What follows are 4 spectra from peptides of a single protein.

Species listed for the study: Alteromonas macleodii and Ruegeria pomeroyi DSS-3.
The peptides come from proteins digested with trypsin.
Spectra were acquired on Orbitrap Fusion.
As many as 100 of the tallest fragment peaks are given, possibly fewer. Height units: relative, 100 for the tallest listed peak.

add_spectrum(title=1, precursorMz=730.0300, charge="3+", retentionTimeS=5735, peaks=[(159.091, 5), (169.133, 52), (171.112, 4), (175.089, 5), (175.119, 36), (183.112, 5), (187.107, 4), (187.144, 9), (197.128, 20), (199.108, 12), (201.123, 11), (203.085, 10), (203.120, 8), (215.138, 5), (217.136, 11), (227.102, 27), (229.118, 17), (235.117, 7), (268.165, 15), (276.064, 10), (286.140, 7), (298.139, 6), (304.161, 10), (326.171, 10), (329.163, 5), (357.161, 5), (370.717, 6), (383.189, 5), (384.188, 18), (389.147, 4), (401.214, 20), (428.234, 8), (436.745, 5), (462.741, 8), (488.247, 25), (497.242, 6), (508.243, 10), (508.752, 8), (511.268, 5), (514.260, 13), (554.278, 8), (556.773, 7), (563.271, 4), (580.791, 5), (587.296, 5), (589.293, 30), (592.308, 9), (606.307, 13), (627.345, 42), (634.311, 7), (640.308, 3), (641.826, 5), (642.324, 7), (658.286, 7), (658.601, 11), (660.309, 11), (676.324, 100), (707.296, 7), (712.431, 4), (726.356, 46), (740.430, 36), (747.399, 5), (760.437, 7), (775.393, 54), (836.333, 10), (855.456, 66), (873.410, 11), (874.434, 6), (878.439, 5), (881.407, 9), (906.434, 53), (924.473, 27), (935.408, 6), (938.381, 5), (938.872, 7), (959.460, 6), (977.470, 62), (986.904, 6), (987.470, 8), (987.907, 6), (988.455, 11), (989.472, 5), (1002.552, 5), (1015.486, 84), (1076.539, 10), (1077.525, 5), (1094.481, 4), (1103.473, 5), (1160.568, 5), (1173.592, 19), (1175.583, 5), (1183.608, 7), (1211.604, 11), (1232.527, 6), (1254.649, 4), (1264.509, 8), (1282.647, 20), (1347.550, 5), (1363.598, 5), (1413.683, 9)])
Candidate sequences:
- RVEELIDC(cam)PVAMVSTSPER - secure
Peak identities:
175.12 y1
304.16 y2
401.21 y3
488.25 y4
589.29 y5
676.32 y6
775.39 y7
906.43 y8
977.47 y9
1076.54 y10
1173.59 y11
587.30 y11^2
514.26 b4
627.35 b5
740.43 b6
370.72 b6^2
855.46 b7
428.23 b7^2
1015.49 b8
508.24 b8^2
556.77 b9^2
1211.60 b10
606.31 b10^2
1282.65 b11
641.83 b11^2
1413.68 b12
384.19 y3-NH3
959.46 y9-H2O
712.43 a6
1183.61 a10
1254.65 a11
169.13 PV-CO internal
171.11 VA internal
175.09 AM-CO internal
187.11 VS internal
197.13 PV internal
199.11 PE-CO internal
201.12 VE-CO internal
203.09 AM internal
227.10 PE internal
229.12 VE internal
268.17 PVA internal
276.06 DC(cam) internal
286.14 TSP internal
357.16 C(cam)PV internal
389.15 IDC(cam) internal
642.32 b11^2 iso1

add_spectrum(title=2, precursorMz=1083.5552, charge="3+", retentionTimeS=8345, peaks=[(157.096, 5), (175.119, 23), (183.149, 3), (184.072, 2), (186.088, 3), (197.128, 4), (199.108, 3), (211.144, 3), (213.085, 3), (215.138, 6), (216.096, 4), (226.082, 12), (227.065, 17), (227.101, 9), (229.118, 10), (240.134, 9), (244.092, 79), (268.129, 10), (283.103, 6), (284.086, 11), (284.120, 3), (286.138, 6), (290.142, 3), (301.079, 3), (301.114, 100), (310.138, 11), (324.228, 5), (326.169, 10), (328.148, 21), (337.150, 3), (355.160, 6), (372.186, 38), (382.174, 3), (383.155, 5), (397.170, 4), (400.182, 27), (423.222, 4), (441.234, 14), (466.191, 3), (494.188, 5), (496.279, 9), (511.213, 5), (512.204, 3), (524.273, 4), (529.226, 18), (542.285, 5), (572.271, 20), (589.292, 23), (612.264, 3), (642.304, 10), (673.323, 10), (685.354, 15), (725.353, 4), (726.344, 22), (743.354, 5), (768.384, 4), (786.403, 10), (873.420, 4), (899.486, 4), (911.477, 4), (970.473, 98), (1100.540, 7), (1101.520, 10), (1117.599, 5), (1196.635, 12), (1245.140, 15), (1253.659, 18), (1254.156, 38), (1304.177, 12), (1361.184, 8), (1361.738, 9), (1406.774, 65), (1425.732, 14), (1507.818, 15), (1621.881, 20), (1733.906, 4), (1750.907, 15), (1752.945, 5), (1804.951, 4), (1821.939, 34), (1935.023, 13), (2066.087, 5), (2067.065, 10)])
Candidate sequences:
- DQGVEITPETLMIAENTPLILPFHGELDR - secure
Peak identities:
175.12 y1
290.14 y2
589.29 y5
726.34 y6
873.42 y7
970.47 y8
542.29 y9^2
1196.64 y10
1406.77 y12
1507.82 y13
1621.88 y14
1750.91 y15
1821.94 y16
911.48 y16^2
1935.02 y17
2066.09 y18
1253.66 y22^2
1304.18 y23^2
244.09 b2
301.11 b3
400.18 b4
529.23 b5
642.30 b6
743.35 b7
572.27 y5-NH3
355.16 y6-NH3^2
1733.91 y15-NH3
1245.14 y22-NH3^2
226.08 b2-H2O
227.07 b2-NH3
283.10 b3-H2O
284.09 b3-NH3
382.17 b4-H2O
383.16 b4-NH3
511.21 b5-H2O
512.20 b5-NH3
725.35 b7-H2O
216.10 a2
372.19 a4
157.10 GV internal
183.15 PL-CO internal
186.09 QG internal
197.13 IT-H2O internal
199.11 TP internal
211.14 PL internal
215.14 IT internal
227.10 PE internal
229.12 VE internal
268.13 GVE-H2O internal
286.14 GVE internal
310.14 TPE-H2O internal
324.23 PLI internal
328.15 TPE internal
441.23 EITP internal
685.35 PETLMI internal
1254.16 y22^2 iso1

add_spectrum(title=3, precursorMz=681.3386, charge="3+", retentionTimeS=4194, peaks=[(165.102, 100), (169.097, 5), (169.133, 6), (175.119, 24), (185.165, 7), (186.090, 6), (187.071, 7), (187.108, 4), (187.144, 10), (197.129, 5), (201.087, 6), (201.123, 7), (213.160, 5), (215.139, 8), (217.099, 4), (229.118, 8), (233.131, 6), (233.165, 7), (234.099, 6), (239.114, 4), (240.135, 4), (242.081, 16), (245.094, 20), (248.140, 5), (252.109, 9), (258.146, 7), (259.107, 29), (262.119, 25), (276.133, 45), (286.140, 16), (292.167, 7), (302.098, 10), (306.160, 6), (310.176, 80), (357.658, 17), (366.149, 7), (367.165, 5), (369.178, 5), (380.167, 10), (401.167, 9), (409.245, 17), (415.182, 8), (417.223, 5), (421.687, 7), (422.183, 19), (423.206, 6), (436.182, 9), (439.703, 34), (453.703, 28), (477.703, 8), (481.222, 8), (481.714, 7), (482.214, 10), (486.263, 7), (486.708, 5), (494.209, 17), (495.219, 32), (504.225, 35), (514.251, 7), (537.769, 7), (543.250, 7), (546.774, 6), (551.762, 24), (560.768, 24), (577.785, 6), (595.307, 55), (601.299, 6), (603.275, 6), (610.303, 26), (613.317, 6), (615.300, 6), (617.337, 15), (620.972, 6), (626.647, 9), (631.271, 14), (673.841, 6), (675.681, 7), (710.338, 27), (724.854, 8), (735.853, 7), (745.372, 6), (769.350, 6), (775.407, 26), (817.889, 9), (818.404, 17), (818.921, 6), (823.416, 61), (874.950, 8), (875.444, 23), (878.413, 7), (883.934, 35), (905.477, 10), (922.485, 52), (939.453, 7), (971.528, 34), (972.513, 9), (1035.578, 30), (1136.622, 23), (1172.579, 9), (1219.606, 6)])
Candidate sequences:
- FQGGHNAGHTLVIDGEVYK - secure
Peak identities:
310.18 y2
409.25 y3
595.31 y5
710.34 y6
823.42 y7
922.49 y8
1035.58 y9
1136.62 y10
883.93 y17^2
276.13 b2
769.35 b8
453.70 b9^2
504.23 b10^2
560.77 b11^2
1219.61 b12
610.30 b12^2
292.17 y2-H2O
905.48 y8-NH3
818.40 y15-NH3^2
874.95 y17-H2O^2
875.44 y17-NH3^2
259.11 b2-NH3
495.22 b10-H2O^2
551.76 b11-H2O^2
601.30 b12-H2O^2
939.45 b18-H2O^2
248.14 a2
185.17 LV-CO internal
187.07 GE internal
187.14 TL-CO internal
197.13 TL-H2O internal
201.12 ID-CO internal
213.16 LV internal
215.14 TL internal
229.12 ID internal
239.11 HT internal
252.11 HN internal
286.14 IDG internal
302.10 DGE internal
380.17 QGGH internal
401.17 DGEV internal
415.18 IDGE internal
Looks chimeric with: FNEPVSALSGGQR (2+, m/z 681.34): y1 175.12, b2 262.12, y4 417.22, y6 617.34, y8 775.41, y10 971.53

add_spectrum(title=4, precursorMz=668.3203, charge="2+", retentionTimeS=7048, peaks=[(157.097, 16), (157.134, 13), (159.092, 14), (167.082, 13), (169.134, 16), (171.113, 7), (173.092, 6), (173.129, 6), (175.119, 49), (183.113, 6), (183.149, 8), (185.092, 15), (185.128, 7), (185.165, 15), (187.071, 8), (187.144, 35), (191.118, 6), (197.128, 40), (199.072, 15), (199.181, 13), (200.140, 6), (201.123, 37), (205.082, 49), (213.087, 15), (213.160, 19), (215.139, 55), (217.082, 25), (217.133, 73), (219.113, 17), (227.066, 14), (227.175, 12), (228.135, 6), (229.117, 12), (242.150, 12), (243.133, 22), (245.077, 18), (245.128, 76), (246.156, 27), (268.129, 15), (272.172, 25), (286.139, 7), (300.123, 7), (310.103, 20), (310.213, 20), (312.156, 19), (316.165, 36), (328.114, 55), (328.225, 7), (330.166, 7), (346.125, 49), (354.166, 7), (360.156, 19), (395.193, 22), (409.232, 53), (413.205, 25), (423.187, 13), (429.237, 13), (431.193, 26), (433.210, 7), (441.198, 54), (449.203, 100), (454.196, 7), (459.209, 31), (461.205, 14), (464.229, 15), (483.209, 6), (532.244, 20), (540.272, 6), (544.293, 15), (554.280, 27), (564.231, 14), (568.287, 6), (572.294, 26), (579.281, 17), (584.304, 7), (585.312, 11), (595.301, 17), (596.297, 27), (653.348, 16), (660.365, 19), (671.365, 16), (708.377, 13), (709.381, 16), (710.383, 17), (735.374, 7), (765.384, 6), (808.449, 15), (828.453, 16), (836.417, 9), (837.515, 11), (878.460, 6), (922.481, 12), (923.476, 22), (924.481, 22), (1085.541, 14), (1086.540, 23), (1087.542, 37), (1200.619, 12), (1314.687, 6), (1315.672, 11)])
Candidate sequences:
- EDTILVTDPFAD - secure
Peak identities:
205.08 y2
449.20 y4
564.23 y5
245.08 b2
346.13 b3
459.21 b4
572.29 b5
671.37 b6
187.07 y2-H2O
431.19 y4-H2O
227.07 b2-H2O
328.11 b3-H2O
441.20 b4-H2O
554.28 b5-H2O
653.35 b6-H2O
217.08 a2
310.21 TIL-H2O internal
312.16 DTI-H2O internal
316.17 PFA internal
328.23 TIL internal
330.17 DTI internal
360.16 DPF internal
413.21 VTDP internal
429.24 LVTD internal
461.21 TDPF internal

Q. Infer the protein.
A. Adenylosuccinate synthetase (purA, Q5LTU4, Ruegeria pomeroyi).

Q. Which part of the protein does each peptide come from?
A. FQGGHNAGHTLVIDGEVYK (33-51), DQGVEITPETLMIAENTPLILPFHGELDR (88-116), RVEELIDCPVAMVSTSPER (400-418), EDTILVTDPFAD (419-430).

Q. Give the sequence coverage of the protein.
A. The peptides include 79 of the 430 residues of the protein (18%).